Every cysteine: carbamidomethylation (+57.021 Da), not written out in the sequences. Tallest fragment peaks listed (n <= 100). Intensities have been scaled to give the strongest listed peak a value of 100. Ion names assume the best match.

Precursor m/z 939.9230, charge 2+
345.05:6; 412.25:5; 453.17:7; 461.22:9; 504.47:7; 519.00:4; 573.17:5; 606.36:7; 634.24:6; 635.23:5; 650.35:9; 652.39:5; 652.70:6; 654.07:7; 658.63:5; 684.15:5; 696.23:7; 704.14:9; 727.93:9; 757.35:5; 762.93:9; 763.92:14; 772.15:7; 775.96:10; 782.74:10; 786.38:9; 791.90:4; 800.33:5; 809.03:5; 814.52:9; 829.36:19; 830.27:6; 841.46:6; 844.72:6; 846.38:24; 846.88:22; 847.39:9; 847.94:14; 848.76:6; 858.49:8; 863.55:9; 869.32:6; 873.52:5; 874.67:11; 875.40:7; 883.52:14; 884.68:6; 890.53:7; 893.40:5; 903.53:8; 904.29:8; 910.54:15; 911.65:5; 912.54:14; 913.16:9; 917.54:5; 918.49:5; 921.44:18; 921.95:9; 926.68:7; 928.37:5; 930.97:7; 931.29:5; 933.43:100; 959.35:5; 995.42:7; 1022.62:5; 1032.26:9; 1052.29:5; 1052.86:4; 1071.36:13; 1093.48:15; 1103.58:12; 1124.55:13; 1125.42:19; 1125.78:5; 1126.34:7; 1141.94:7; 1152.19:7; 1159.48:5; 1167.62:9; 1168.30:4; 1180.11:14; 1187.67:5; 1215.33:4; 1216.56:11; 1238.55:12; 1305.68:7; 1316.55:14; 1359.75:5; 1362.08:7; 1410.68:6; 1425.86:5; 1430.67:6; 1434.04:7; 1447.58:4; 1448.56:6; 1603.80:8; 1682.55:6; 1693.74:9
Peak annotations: y5 650.35 | y8 933.43 | y9 1032.26 | y10 1103.58 | y11 1216.56 | y12++ 652.39 | y14 1447.58 | y14-NH3 1430.67 | b10-H2O 829.36 | b11-H2O 928.37 | precursor-H2O++ 930.97 | b10-H2O M+1 830.27
Peptide call: SSSGLSGSLAVPADDDNMR
Posterior probability: 0.99
Modified residues: none; Mass error: -5.9 ppm; Share of listed intensity explained: 21%; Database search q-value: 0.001; Protein: Uncharacterized protein (AB1Y20_020852, A0AB34JYP4); Location: 233-251; Species: Prymnesium parvum; Order not fixed by the main ion series: S1-L5, S6-G7, P12-D14, D15-R19

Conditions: The sample originates from Prymnesium parvum. The proteins had been digested by trypsin. Measured on Orbitrap Fusion (CID). The fragment scans are low resolution (about ±0.5 m/z).